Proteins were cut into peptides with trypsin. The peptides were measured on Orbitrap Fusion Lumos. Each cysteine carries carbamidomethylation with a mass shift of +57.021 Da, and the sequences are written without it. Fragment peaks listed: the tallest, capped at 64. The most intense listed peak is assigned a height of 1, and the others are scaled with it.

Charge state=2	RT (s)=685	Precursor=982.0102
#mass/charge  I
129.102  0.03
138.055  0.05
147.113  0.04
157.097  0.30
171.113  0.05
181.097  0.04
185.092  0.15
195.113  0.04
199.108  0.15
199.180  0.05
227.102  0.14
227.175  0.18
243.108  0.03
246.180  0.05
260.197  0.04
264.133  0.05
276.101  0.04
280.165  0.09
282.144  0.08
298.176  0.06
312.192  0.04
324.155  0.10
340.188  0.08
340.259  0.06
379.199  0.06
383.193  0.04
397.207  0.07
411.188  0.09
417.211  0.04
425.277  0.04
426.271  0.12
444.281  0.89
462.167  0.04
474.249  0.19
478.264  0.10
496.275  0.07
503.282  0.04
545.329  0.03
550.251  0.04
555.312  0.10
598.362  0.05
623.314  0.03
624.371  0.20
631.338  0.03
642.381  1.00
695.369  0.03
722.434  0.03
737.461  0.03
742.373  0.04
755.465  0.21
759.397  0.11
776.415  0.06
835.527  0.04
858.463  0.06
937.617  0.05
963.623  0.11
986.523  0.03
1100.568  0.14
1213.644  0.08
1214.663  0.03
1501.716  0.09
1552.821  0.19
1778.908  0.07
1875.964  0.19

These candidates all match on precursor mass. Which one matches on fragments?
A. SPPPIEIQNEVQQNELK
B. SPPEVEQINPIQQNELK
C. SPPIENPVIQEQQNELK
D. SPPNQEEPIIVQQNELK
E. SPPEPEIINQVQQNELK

The answer is E, SPPEPEIINQVQQNELK. The b and y ions that match come to 11 for A, 11 for B, 9 for C, 10 for D and 15 for E.

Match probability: 0.99
What each peak is: y1 at 147.113; y2 at 260.197; y4 at 503.282; y5 at 631.338; y6 at 759.397; y7 at 858.463; y8 at 986.523; y9 at 1100.568; y10 at 1213.644; y13 at 1552.821; y15 at 1778.908; y16 at 1875.964; b2 at 185.092; b3 at 282.144; b4 at 411.188; y1-18 at 129.102; y6-17 at 742.373; b3-18 at 264.133; a2 at 157.097; a4 at 383.193; internal PPE at 324.155; internal PEI at 340.188; internal PPEPE at 550.251; internal PEIINQ at 695.369